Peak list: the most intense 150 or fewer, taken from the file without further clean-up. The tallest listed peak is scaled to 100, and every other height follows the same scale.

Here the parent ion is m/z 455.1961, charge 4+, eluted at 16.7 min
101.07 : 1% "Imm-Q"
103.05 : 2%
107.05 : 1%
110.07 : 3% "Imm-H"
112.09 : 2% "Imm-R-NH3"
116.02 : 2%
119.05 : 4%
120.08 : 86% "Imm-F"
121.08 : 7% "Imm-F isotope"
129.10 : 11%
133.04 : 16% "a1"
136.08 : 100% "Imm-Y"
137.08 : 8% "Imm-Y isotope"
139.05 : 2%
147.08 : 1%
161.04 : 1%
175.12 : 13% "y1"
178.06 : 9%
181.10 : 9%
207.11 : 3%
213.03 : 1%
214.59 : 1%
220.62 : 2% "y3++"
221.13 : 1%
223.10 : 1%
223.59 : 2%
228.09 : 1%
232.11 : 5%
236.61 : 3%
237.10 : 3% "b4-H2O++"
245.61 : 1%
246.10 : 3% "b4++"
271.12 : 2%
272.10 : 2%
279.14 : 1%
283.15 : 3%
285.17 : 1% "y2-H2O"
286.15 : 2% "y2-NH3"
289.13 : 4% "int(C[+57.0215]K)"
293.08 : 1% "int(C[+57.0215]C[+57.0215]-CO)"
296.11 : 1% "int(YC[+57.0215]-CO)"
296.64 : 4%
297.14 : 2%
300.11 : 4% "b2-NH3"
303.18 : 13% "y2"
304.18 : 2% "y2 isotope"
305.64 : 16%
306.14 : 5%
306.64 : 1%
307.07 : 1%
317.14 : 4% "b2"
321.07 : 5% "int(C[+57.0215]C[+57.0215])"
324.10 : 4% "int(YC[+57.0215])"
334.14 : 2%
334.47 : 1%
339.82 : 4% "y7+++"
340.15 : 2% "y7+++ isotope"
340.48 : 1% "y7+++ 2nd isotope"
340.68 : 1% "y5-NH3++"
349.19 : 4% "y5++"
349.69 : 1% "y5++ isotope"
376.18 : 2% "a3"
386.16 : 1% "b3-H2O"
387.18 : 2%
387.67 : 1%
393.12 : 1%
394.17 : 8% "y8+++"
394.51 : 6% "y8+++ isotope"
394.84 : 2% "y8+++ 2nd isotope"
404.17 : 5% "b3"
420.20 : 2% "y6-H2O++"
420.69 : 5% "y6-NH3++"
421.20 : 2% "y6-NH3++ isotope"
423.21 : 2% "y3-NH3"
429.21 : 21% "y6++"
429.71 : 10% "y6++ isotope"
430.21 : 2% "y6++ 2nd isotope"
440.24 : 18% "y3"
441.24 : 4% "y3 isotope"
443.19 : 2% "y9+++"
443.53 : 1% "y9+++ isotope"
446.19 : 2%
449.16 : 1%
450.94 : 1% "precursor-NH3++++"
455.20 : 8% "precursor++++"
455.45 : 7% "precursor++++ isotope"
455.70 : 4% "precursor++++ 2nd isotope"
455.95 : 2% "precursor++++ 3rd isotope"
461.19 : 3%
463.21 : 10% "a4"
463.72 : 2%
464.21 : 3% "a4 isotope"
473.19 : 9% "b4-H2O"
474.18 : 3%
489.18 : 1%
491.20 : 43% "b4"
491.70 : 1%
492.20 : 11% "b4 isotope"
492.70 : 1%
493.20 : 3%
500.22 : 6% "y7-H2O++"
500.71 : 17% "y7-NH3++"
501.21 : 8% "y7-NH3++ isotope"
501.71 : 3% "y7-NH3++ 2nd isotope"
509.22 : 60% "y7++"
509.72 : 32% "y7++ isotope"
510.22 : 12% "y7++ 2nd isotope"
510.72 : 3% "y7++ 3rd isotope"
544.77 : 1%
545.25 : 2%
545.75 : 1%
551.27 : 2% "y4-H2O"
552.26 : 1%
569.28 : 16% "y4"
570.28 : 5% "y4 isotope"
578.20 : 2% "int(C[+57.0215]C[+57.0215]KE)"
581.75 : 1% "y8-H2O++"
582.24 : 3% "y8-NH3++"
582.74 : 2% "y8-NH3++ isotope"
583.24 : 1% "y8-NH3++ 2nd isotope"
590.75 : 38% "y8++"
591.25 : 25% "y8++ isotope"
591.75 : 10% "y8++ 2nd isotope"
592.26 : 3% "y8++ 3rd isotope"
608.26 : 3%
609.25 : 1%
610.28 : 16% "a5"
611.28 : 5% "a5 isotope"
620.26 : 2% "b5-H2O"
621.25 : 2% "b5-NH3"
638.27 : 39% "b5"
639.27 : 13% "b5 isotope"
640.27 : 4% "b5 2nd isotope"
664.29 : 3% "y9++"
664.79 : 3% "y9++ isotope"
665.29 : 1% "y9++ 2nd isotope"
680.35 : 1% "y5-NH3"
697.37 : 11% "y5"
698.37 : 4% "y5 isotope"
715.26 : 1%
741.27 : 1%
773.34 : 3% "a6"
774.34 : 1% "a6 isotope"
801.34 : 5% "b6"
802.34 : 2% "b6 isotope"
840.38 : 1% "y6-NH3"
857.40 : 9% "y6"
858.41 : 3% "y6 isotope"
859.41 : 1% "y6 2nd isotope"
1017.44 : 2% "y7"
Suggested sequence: C[+57.0215]RSSFYC[+57.0215]C[+57.0215]KEHQR
ID confidence: 0.99
Modified residues: carbamidomethylation on C1, carbamidomethylation on C7 and carbamidomethylation on C8
Elemental formula: C73H112N26O23S3
Monoisotopic mass: 1816.7556 Da
Precursor mass error: -0.2 ppm
Share of listed intensity explained: 87%
Backbone bonds with an ion: 11 of 12
Source protein: Egl nine homolog 1 (EGLN1, Q9GZT9)
Residues: 36-48
Protein's organism: Homo sapiens
Measured neutral mass: 1816.755 Da
Residues the ladder does not order: C1-R2

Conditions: The sample was taken from Homo sapiens. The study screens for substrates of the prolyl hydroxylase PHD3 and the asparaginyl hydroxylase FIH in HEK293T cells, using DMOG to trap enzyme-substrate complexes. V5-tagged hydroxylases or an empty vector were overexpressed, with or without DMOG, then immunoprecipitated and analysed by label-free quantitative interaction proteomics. Conditions of this sample: strain: HEK293T; medium: DMEM with 10% fetal calf serum and 2 mM glutamine; method: Q Exactive, HCD, label-free. Proteins were subjected to digestion with trypsin. Fragmentation mode: HCD.